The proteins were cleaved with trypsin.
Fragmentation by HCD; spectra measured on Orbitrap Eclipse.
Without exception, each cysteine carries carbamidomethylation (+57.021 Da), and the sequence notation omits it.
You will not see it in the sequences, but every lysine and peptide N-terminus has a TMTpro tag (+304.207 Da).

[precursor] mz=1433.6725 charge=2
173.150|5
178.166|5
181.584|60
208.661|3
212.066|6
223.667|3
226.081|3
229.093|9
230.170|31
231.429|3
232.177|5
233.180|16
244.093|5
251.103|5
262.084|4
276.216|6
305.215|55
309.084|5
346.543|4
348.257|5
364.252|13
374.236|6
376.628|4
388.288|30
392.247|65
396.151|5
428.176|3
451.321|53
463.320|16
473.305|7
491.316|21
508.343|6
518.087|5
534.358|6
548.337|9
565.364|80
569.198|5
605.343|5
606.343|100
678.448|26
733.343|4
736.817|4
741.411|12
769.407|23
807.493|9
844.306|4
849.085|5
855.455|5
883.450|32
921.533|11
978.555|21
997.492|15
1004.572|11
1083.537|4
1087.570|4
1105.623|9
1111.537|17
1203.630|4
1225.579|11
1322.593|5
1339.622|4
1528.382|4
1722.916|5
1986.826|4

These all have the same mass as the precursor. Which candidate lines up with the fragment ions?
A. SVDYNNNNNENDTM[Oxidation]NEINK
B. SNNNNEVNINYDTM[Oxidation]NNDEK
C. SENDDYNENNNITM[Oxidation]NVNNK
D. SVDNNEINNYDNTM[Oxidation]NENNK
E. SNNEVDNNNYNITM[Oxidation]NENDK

Final answer: A, SVDYNNNNNENDTM[Oxidation]NEINK. The b and y ions that match come to 14 for A, 2 for B, 3 for C, 5 for D and 2 for E.

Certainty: very high
Assigned peaks: 451.321: y1 | 565.364: y2 | 678.448: y3 | 807.493: y4 | 921.533: y5 | 392.247: b1 | 491.316: b2 | 606.343: b3 | 769.407: b4 | 883.450: b5 | 997.492: b6 | 1111.537: b7 | 1225.579: b8 | 1339.622: b9 | 548.337: y2-17 | 1004.572: y6-64 | 1105.623: y7-64 | 473.305: b2-18 | 1322.593: b9-17 | 364.252: a1 | 463.320: a2 | 741.411: a4 | 855.455: a5 | 1083.537: a7 | 226.081: int(NE-18) | 229.093: int(NN) | 244.093: int(NE) | 262.084: int(M[Oxidation]N) | 305.215: intact tag